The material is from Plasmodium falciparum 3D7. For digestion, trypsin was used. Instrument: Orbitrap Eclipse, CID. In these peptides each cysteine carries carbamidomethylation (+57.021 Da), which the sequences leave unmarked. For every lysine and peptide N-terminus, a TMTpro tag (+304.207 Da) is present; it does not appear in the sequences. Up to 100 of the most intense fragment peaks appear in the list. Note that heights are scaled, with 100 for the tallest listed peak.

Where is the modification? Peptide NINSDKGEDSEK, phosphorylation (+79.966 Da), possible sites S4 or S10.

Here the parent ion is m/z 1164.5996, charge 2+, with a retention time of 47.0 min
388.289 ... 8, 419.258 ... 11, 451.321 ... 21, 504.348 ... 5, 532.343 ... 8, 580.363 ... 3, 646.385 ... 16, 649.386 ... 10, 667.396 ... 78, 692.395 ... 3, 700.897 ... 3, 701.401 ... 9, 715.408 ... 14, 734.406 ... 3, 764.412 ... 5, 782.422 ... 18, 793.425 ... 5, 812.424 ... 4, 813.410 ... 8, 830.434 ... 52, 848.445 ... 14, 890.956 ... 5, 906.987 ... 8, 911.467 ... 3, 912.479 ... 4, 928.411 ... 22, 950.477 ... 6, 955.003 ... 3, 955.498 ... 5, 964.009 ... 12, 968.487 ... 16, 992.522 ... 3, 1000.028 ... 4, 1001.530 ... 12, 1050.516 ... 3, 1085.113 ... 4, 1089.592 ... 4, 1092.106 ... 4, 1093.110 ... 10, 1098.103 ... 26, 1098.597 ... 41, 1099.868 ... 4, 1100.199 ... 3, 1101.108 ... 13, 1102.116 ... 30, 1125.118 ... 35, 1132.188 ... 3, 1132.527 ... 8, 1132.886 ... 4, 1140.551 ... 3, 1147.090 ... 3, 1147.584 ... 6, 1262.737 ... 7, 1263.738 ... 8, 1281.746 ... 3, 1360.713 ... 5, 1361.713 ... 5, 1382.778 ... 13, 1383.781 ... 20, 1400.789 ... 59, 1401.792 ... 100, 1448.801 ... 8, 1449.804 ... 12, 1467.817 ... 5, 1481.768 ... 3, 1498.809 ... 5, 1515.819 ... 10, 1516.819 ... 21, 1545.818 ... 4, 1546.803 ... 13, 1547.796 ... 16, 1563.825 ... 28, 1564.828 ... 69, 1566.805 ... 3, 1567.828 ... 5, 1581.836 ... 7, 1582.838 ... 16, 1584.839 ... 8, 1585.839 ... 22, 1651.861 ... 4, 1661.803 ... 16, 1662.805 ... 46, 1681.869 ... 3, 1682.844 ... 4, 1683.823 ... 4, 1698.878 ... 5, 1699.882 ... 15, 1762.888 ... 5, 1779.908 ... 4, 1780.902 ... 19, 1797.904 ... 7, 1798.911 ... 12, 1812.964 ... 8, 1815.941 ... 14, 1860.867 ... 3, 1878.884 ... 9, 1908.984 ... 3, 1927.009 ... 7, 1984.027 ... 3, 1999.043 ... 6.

Site = S4; peptide = NINS[Phospho]DKGEDSEK. y3 at 667.396, b5 at 928.411 and y7 at 1400.789 can be matched with the modification on S4, but not with it on S10.

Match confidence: 0.99
Peak labels:
451.321	y1
580.363	y2
667.396	y3
782.422	y4
911.467	y5
968.487	y6
1400.789	y7
700.897	y7^2
1515.819	y8
419.258	b1
532.343	b2
646.385	b3
928.411	b5
1360.713	b6
1661.803	b9
649.386	y3-H2O
764.412	y4-H2O
950.477	y6-H2O
1382.778	y7-H2O
1584.839	y9-H3PO4
1698.878	y10-H3PO4
715.408	b4-H3PO4
830.434	b5-H3PO4
1262.737	b6-H3PO4
1448.801	b8-H3PO4
1563.825	b9-H3PO4
1779.908	b11-H3PO4
1860.867	b11-NH3
504.348	a2
734.406	DKGE internal
1263.738	b6-H3PO4 M+1
1361.713	b6 M+1
1383.781	y7-H2O M+1
1401.792	y7 M+1
1449.804	b8-H3PO4 M+1